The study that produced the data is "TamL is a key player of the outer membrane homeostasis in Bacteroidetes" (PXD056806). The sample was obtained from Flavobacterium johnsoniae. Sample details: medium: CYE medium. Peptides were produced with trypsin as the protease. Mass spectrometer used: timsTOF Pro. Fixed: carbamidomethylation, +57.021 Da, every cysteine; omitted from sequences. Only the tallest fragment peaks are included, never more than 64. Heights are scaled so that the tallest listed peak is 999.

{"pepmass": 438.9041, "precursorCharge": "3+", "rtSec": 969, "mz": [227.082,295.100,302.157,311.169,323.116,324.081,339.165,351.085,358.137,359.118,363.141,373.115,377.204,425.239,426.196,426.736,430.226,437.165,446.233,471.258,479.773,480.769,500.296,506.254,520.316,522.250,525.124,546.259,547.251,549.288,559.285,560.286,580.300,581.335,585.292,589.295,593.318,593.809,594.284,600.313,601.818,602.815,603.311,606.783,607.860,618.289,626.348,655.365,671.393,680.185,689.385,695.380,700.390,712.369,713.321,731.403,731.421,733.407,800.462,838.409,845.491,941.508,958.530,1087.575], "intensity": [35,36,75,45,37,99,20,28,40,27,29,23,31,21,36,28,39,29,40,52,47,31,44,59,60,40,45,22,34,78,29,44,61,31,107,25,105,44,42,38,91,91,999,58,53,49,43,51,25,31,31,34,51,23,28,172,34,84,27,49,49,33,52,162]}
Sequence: LNENLKPETTR
Conf.: 0.99
Runners-up: none found
Modifications: none
Mass error: -2.6 ppm
Cleavages seen: 5 of 10
Stretches of unproven order: L1-N2, N4-L5, E8-R11
Identified fragments:
y5^2 302.157
b3-H2O 339.165
internal NEN 358.137
y8-NH3^2 471.258
y8^2 479.773
y4 506.254
y5-H2O 585.292
y5 603.311
b6-NH3 695.380
y6 731.403
y8-NH3 941.508
y8 958.530
y9 1087.575